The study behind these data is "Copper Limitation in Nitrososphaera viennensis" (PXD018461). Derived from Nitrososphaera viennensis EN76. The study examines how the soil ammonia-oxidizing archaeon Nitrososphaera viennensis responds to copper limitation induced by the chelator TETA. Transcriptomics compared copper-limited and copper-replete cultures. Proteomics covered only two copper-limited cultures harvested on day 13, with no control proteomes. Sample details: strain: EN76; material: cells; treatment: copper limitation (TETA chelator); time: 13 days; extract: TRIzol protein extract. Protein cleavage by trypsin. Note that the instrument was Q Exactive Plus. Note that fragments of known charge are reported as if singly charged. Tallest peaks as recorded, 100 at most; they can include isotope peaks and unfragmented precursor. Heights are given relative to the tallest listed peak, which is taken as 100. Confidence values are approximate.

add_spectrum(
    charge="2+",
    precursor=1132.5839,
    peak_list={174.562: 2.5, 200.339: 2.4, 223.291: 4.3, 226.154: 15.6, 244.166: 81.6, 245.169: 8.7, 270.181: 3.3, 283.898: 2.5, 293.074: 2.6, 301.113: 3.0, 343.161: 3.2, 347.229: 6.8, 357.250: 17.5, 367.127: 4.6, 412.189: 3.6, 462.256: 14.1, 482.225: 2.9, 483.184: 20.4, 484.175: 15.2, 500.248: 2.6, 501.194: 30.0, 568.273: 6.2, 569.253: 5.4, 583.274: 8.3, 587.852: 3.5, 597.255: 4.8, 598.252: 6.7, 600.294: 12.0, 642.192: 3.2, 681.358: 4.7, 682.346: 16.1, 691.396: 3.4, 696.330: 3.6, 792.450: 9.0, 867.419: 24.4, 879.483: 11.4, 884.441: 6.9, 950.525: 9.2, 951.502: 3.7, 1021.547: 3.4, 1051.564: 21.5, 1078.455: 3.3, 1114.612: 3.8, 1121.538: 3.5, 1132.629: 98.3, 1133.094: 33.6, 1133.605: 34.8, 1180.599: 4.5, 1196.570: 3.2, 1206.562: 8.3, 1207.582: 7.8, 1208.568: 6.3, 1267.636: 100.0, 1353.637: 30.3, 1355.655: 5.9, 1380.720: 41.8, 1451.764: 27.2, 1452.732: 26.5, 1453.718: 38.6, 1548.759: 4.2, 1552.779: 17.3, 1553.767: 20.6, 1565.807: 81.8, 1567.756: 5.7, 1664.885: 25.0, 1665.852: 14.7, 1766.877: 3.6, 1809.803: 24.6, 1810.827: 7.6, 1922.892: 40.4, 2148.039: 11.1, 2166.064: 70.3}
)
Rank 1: GVIDNTVNAISETASTTKDTVK, 99%
Modified residues: none
Chemical formula: C94H162N26O38
Calculated mass: 2263.1543 Da
Bonds covered: 14 of 21
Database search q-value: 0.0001
From protein: Methyl-accepting transducer domain-containing protein (NVIE_028690, A0A060HKV1)
Organism: Nitrososphaera viennensis
Neutral mass: 2263.153 Da
Ion assignments: b3 (270.18) | int IDN (343.16) | y3 (347.23) | y4 (462.26) | b5-NH3 (482.23) | b6-NH3 (583.27) | b6 (600.29) | b7-H2O (681.36) | b7-NH3 (682.35) | y6 (691.40) | y7 (792.45) | b9-NH3 (867.42) | y8 (879.48) | b9 (884.44) | y9 (950.53) | y10 (1051.56) | y11 (1180.60) | b12-NH3 (1196.57) | y12 (1267.64) | y13 (1380.72) | y14 (1451.76) | y15-NH3 (1548.76) | y15 (1565.81) | y16 (1664.89)